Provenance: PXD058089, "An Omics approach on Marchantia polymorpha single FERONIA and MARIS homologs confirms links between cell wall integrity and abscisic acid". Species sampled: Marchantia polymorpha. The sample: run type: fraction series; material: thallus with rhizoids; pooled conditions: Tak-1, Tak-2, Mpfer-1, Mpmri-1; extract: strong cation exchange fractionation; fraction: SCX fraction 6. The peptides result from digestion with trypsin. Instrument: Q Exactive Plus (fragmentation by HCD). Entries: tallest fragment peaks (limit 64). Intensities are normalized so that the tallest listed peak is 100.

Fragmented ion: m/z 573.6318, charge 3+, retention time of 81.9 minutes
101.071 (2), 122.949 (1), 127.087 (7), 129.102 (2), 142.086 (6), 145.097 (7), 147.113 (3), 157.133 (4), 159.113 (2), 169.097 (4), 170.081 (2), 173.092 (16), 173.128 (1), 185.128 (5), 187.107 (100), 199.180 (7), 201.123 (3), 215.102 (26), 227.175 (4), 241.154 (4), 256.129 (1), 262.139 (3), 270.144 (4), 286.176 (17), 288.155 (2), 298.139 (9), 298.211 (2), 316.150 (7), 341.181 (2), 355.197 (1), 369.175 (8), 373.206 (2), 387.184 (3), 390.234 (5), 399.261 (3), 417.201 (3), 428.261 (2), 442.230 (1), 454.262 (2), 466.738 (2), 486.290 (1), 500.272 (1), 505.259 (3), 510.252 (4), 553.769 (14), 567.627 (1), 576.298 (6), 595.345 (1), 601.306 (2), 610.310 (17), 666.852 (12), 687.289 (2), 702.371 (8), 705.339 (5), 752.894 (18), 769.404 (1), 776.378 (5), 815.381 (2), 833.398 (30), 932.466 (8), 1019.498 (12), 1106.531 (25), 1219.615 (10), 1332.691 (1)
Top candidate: DVTAILSSVGAEADKDK
Match probability: 99%
Competing matches: nothing close
Modifications: none
Calculated mass: 1717.8734 Da
Bond coverage: 15 of 16
From protein: Uncharacterized protein (AXG93_2145s1470, A0A176VYG5)
Residues: 22-38
Taxon: Marchantia polymorpha
Observed mass: 1717.874 Da
Assigned peaks:
129.102 y1-H2O
145.097 internal TA-CO
147.113 y1
157.133 internal AI-CO
173.092 internal TA
173.128 internal VT-CO
185.128 internal AI
187.107 a2
199.180 internal IL-CO
201.123 internal VT
215.102 b2
227.175 internal IL
262.139 y2
286.176 internal TAI
288.155 a3
298.139 b3-H2O
298.211 internal AIL
316.150 b3
369.175 b4-H2O
373.206 y3-NH3
387.184 b4
390.234 y3
399.261 internal TAIL
417.201 y8++
466.738 y9++
500.272 b5
505.259 y4
510.252 y10++
553.769 y11++
567.627 p-H2O+++
576.298 y5
595.345 b6-H2O
601.306 y12-H2O++
610.310 y12++
666.852 y13++
702.371 y14++
705.339 y6
752.894 y15++
769.404 b8-H2O
776.378 y7
815.381 y8-H2O
833.398 y8
932.466 y9
1019.498 y10
1106.531 y11
1219.615 y12
1332.691 y13